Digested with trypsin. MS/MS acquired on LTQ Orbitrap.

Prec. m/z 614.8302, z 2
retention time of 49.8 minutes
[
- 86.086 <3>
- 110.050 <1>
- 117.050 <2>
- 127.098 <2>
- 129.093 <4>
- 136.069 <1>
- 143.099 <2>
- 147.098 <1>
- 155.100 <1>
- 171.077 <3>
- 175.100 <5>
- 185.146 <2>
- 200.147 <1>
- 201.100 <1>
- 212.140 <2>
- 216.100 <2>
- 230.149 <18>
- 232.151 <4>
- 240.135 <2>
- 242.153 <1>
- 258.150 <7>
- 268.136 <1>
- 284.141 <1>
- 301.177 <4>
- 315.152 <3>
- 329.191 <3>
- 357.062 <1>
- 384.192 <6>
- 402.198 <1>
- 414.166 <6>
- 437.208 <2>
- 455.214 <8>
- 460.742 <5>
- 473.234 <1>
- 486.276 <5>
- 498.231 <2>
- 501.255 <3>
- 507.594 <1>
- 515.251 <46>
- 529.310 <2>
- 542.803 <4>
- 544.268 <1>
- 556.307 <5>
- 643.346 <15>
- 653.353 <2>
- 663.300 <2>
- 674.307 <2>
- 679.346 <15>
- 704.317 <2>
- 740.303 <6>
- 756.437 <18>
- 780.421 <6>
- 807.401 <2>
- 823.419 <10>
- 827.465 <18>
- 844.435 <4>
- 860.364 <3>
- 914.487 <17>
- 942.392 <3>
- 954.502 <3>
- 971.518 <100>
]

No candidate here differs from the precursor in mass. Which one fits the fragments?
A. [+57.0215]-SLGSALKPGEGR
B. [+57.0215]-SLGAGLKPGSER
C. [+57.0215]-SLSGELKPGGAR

It is A, [+57.0215]-SLGSALKPGEGR. Matched b and y ions: 11 for A, 6 for B and 6 for C.

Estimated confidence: strong, 85%
Peaks accounted for: 230.149 is a2, 240.135 is b2-18, 258.150 is b2, 384.192 is b4-18, 402.198 is b4, 455.214 is b5-18, 473.234 is b5, 486.276 is y10(2+), 498.231 is y5-17, 515.251 is y5, 542.803 is y11(2+), 643.346 is y6, 756.437 is y7, 827.465 is y8, 914.487 is y9, 954.502 is y10-17, 971.518 is y10